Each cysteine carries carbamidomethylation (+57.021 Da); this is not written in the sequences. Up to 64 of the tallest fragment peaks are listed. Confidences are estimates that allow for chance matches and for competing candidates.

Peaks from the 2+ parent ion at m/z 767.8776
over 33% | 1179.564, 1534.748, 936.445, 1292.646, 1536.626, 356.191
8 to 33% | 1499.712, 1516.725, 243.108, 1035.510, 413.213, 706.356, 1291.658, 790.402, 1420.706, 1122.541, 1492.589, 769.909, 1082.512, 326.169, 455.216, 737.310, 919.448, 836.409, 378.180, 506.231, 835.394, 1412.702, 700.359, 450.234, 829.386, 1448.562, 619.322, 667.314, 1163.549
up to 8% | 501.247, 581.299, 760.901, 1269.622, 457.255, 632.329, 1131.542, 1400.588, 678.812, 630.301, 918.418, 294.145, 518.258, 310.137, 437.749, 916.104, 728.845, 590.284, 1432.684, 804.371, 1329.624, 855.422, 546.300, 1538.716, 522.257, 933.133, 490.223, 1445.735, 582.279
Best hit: NQIGSVTESLQACK 0.50; else NQIGSVTESIQACK 0.50
Labelled peaks for the first candidate:
378.180  y3
619.322  y5
706.356  y6
835.394  y7
936.445  y8
1035.510  y9
518.258  y9^2
1122.541  y10
1179.564  y11
590.284  y11^2
1292.646  y12
1420.706  y13
243.108  b2
356.191  b3
413.213  b4
700.359  b7
581.299  b6-H2O
582.279  b6-NH3
1534.748  precursor

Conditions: Sample species: Mus musculus. Sample details: treatment: proximity-dependent biotinylation of Lima1 interactors; extract: anti-biotin antibody enrichment of biotinylated peptides. Protease for the digest: trypsin. Measurements were performed with timsTOF Pro as the instrument. These are deconvoluted peaks, so an ion of higher charge, the precursor included, can appear at its 1+ m/z.